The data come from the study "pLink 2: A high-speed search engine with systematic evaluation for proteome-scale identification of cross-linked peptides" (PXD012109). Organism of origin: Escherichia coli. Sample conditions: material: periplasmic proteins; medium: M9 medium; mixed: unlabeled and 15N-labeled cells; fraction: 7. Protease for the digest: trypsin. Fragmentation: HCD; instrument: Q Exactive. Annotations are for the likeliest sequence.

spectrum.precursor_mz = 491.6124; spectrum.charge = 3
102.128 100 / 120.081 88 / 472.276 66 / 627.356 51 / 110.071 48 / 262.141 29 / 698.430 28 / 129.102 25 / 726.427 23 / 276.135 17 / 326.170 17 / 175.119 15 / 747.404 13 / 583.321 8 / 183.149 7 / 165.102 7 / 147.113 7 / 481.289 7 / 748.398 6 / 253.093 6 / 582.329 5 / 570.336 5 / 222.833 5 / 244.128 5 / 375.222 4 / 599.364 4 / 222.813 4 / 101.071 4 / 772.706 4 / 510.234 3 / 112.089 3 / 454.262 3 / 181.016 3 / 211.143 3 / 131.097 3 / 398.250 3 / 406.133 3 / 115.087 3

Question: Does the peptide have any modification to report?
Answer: No modifications to list.

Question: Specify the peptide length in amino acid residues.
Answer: A total of 13 residues.

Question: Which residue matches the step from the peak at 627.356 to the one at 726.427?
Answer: Here the gap is 99.071, a match for valine (V) with its residue mass of 99.068.

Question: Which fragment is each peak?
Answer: 147.113 y1, 262.141 y2, 375.222 y3, 472.276 y4, 747.404 y6, 398.250 b3, 570.336 b5, 627.356 b6, 726.427 b7, 129.102 y1-H2O, 244.128 y2-H2O, 454.262 y4-H2O, 582.329 y5-H2O, 481.289 b4-H2O, 599.364 a6, 698.430 a7, 183.149 internal PL-CO, 211.143 internal PL, 276.135 internal FQ, 326.170 internal PLD, 101.071 imm(Q), 112.089 imm(R-NH3), 120.081 imm(F)

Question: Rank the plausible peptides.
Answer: RQLTAGVFQPLDK (near certain)

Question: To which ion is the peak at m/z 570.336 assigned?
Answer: It is b5 at m/z 570.336: the first 5 residues (RQLTA), charge 1+.